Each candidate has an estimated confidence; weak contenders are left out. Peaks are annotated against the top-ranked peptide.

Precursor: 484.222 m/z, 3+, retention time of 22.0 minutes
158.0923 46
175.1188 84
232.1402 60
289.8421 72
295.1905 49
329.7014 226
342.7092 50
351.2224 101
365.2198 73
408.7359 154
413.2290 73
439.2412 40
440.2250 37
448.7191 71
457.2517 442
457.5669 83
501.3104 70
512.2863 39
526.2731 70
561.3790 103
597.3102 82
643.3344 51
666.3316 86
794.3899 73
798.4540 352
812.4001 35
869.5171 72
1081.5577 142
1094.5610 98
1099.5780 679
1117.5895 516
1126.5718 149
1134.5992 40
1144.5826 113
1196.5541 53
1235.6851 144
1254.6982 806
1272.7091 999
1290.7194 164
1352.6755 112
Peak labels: 175.1188 (y1 +R); 232.1402 (y2 +G); 457.2517 (y4 +PQ); 295.1905 (b3++ +(+304.21)-RGA); 158.0923 (y1-NH3); 439.2412 (y4-H2O); 440.2250 (y4-NH3); 526.2731 (y5-H3PO4); 597.3102 (y6-H3PO4); 501.3104 (b2-NH3); 329.7014 (b4-H3PO4++); 365.2198 (b5-H3PO4++); 448.7191 (b6-H3PO4++); 561.3790 (a3)
Peptide call: (+304.21)-RGAS(+79.97)AS(+79.97)PQGR
Estimated confidence: 99%
Modified residues: a TMTpro tag on the N-terminus, phosphorylation on S4 and phosphorylation on S6
Formula: C46[13C]7H94N18[15N]2O23P2
Bonds covered: 4 of 9
Protein: Serine/arginine repetitive matrix protein 1 (Srrm1, Q52KI8)
Precursor neutral mass: 1449.644 Da
Residues whose order the peaks leave open: R1-A3, S4-S6, P7-Q8

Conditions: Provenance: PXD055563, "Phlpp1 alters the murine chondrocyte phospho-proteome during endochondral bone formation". The sample derives from Mus musculus. The proteins had been digested by trypsin. Instrument of acquisition: Orbitrap Fusion Lumos.